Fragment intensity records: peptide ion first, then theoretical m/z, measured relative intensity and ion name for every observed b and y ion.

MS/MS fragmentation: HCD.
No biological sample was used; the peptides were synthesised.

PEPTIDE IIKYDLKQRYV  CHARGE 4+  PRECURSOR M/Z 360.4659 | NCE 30
118.09	8	y1
219.13	2	y3++
227.18	2	b2
281.15	3	y2
347.21	23	y5++
403.75	57	y6++
404.90	4	y9+++
437.25	17	y3
442.59	8	y10+++
461.26	16	y7++
542.79	76	y8++
565.31	90	y4
606.84	100	y9++
693.40	38	y5
806.49	24	y6
921.52	22	y7
1084.58	14	y8

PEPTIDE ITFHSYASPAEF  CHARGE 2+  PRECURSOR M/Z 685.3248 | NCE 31
166.09	85	y1
215.14	7	b2
295.13	24	y2
366.17	6	y3
454.22	6	b8++
463.22	65	y4
499.27	25	b4
502.75	34	b9++
538.26	13	b10++
550.25	10	y5
586.30	32	b5
602.79	6	b11++
749.36	26	b6
820.40	56	b7
907.43	100	b8
1004.48	4	b9
1075.52	66	b10
1204.56	25	b11

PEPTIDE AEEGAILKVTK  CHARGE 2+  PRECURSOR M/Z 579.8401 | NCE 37
147.11	18	y1
201.09	100	b2
248.16	35	y2
330.13	6	b3
347.23	23	y3
351.25	5	y6++
386.77	2	y7++
387.15	6	b4
415.28	7	y8++
458.19	10	b5
475.32	35	y4
479.80	7	y9++
544.32	2	y10++
571.27	5	b6
588.41	45	y5
684.36	1	b7
701.49	25	y6
772.53	11	y7
829.55	37	y8
911.52	2	b9
958.59	30	y9
1087.64	1	y10

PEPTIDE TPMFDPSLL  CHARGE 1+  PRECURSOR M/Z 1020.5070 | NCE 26
199.11	5	b2
330.15	11	b3
429.27	52	y4
477.22	14	b4
544.30	9	y5
592.24	100	b5
691.37	5	y6
776.33	8	b7
889.41	40	b8
919.46	9	y8

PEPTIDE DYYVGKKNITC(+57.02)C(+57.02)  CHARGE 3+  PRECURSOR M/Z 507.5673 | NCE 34
179.05	100	y1
279.10	32	b2
339.08	39	y2
440.13	11	y3
442.16	10	b3
462.23	3	y7++
490.74	22	y8++
540.27	26	y9++
621.80	43	y10++
703.33	2	y11++
795.35	5	y6
854.44	4	b7
923.44	2	y7
980.47	14	y8
1079.53	2	y9

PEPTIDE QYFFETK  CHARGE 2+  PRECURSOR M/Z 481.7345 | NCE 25
147.11	16	y1
248.16	79	y2
262.64	1	y4++
292.13	11	b2
336.17	55	y5++
377.20	45	y3
417.71	3	y6++
439.20	4	b3
524.27	100	y4
671.34	80	y5
715.31	1	b5
816.36	2	b6
834.40	10	y6

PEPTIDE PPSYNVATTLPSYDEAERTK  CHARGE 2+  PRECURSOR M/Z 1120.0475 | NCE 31
195.11	9	b2
282.14	14	b3
404.26	14	y3
445.21	20	b4
559.25	25	b5
604.34	12	y5
658.32	43	b6
729.36	30	b7
733.38	40	y6
830.40	18	b8
848.41	4	y7
931.45	10	b9
996.47	4	b18++
1022.99	5	y18++
1044.54	28	b10
1046.99	11	b19++
1071.52	31	y19++
1098.51	24	y9
1195.56	100	y10
1308.64	21	y11
1409.69	16	y12
1506.71	11	b14
1510.74	21	y13
1581.78	27	y14
1680.84	4	y15